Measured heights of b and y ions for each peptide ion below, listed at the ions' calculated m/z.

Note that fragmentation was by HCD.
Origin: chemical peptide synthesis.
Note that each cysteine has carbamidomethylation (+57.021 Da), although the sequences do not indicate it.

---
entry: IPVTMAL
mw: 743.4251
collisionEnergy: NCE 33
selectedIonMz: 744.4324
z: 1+
moz: [203.1390,211.1441,310.2125,334.1795,411.2602,435.2272,542.3007,613.3378,631.3484]
int: [347,999,449,82,764,235,428,632,683]
label: ["y2","b2","b3","y3","b4","y4","b5","b6","y6"]

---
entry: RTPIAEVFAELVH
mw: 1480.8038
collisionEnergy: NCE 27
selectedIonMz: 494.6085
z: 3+
moz: [156.0768,255.1452,270.1686,334.6899,358.1923,368.2292,384.2242,468.2929,497.2718,539.3300,568.3090,668.3726,715.3774,767.4410,814.4457,914.5094]
int: [260,130,70,130,150,70,70,230,220,280,490,999,529,529,110,60]
label: ["y1","y2","b5 2+","b6 2+","y6 2+","y3","b7 2+","b4","y4","b5","y5","b6","y6","b7","y7","b8"]

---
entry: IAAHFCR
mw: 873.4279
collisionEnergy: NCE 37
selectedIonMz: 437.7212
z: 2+
moz: [175.1190,185.1284,310.1421,335.1496,345.6606,381.1792,482.2180,619.2769,690.3140,761.3511]
int: [240,280,929,200,150,110,999,370,420,400]
label: ["y1","b2","y4 2+","y2","y5 2+","y6 2+","y3","y4","y5","y6"]

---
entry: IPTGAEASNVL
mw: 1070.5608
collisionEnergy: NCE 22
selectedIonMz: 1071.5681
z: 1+
moz: [440.2504,569.2930,632.3250,640.3301,727.3621,760.3835,841.4050,861.4312,940.4734,958.4840]
int: [30,130,30,190,110,20,200,40,999,120]
label: ["b5","b6","y6","b7","b8","y8","b9","y9","b10","y10"]

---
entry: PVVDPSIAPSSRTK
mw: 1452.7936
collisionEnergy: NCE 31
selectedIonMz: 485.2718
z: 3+
moz: [197.1284,296.1969,338.1928,373.7114,411.2238,491.2936,508.2766,522.2958,578.3256,579.8093,595.3086,629.3435,675.3784,708.3926,746.4155,779.4298,859.4996,946.5316,1043.5844]
int: [110,40,470,120,250,50,20,180,210,40,400,50,999,120,250,30,30,10,20]
label: ["b2","b3","y6 2+","y7 2+","b4","y4","b5","y10 2+","y5","y11 2+","b6","y12 2+","y6","b7","y7","b8","y8","y9","y10"]

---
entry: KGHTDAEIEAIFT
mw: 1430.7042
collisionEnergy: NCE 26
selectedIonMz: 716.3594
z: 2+
moz: [120.0655,267.1339,380.2180,426.7141,491.2354,526.7540,583.2960,656.8303,739.3369,852.4210,981.4636,1052.5007,1165.5848]
int: [20,450,10,40,260,999,270,100,40,40,60,370,370]
label: ["y1","y2","y3","b8 2+","b9 2+","b10 2+","b11 2+","b12 2+","b7","b8","b9","b10","b11"]

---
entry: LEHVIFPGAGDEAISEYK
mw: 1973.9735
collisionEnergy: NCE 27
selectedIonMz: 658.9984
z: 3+
moz: [147.1128,310.1761,320.1711,380.1928,418.7369,439.2187,447.2476,479.2613,482.7662,511.2769,526.2507,541.7537,568.7904,592.3453,618.7908,633.3117,639.3348,668.8303,692.3250,710.3719,739.4138,839.4146,893.4880,954.4415,964.5251,1011.4630,1021.5466,1082.5000,1136.5735,1139.5215,1236.5742,1265.6161,1336.6532]
int: [120,330,20,140,80,90,200,350,190,70,749,40,130,549,719,150,569,120,110,679,999,390,340,260,180,689,80,120,80,240,70,30,80]
label: ["y1","y2","y5 2+","b3","b7 2+","y3","b8 2+","b4","b9 2+","b10 2+","y4","y10 2+","b11 2+","b5","y12 2+","b12 2+","y5","b13 2+","y13 2+","y6","b6","y7","b8","y8","b9","y9","b10","y10","b11","y11","y12","b12","b13"]

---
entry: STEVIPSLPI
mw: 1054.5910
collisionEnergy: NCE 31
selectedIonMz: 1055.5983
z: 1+
moz: [189.0870,229.1547,318.1296,342.2387,417.1980,526.3235,530.2820,627.3348,639.4076,714.3668,827.4509]
int: [70,929,559,130,999,500,260,30,60,250,110]
label: ["b2","y2","b3","y3","b4","y5","b5","b6","y6","b7","b8"]

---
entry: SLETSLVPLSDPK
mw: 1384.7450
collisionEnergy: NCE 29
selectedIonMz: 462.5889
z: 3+
moz: [147.1128,201.1234,244.1656,328.6843,330.1660,378.2185,431.2137,446.2245,518.2457,559.3086,593.3217,631.3297,656.3614,755.4298,868.5139,955.5459]
int: [30,240,160,450,50,20,150,120,50,160,30,50,999,70,20,30]
label: ["y1","b2","y2","y6 2+","b3","y7 2+","b4","y4","b5","y5","y11 2+","b6","y6","y7","y8","y9"]

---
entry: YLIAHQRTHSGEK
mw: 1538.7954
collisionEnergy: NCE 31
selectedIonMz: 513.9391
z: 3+
moz: [147.1128,277.1547,333.1768,390.2387,420.2089,471.7412,540.2707,575.7892,632.3312,632.8309,688.8733,697.3522,942.4752]
int: [30,170,20,20,20,30,150,360,999,539,240,30,20]
label: ["y1","b2","y3","b3","y4","y8 2+","y9 2+","y10 2+","y11 2+","b11 2+","y12 2+","b12 2+","y8"]